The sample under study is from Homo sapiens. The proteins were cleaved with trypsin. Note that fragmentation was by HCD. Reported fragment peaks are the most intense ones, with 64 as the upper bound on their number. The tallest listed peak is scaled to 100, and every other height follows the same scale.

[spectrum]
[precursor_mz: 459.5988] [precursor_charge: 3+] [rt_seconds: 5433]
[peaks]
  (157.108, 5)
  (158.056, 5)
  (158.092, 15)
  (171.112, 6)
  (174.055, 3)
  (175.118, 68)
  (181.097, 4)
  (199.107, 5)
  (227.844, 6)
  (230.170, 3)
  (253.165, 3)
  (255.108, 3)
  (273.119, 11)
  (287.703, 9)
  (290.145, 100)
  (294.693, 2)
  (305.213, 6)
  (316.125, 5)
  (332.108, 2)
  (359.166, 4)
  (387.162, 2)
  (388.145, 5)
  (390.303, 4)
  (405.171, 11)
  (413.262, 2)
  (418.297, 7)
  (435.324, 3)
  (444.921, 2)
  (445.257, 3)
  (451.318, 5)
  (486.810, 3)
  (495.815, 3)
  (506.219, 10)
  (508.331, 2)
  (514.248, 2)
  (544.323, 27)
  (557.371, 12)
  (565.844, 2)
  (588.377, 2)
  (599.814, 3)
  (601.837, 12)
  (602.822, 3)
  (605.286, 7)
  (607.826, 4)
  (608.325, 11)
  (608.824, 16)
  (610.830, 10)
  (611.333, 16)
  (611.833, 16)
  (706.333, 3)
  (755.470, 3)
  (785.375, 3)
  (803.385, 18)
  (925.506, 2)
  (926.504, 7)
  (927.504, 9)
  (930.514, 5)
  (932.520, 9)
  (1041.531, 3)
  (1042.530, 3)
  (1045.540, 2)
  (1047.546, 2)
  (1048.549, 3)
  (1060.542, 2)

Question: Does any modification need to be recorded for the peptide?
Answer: Yes: a TMTpro tag on the N-terminus and deamidation on N7.

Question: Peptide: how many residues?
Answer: It has 9 residues.

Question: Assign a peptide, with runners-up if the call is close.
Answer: [TMTpro]-LRPTVTN[Deamidated]DR, near certain

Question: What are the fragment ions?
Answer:
y1 175.118
y2 290.145
y3 405.171
y4 506.219
y5 605.286
y6 706.333
y7 803.385
b1 418.297
b2^2+ 287.703
b6^2+ 486.810
b7^2+ 544.323
b8^2+ 601.837
y1-H2O 157.108
y1-NH3 158.092
y2-NH3 273.119
y3-H2O 387.162
y3-NH3 388.145
y7-H2O 785.375
b2-NH3 557.371
b4-NH3 755.470
a1 390.303
internal PT-CO 171.112
internal PT-H2O 181.097
internal PT 199.107
internal TN[Deamidated]D 332.108
internal PTVTN[Deamidated] 514.248
cleaved tag 305.213

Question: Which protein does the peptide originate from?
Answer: BAR/IMD domain-containing adapter protein 2-like 1 (BAIAP2L1, Q9UHR4), residues 497 to 505.

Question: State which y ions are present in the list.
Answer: y1, y2, y3, y4, y5, y6 and y7.

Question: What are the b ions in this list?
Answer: b1, b2, b6, b7 and b8.

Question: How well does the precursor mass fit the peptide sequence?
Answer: Theoretical m/z = 459.5987, thus error = +0.1 ppm.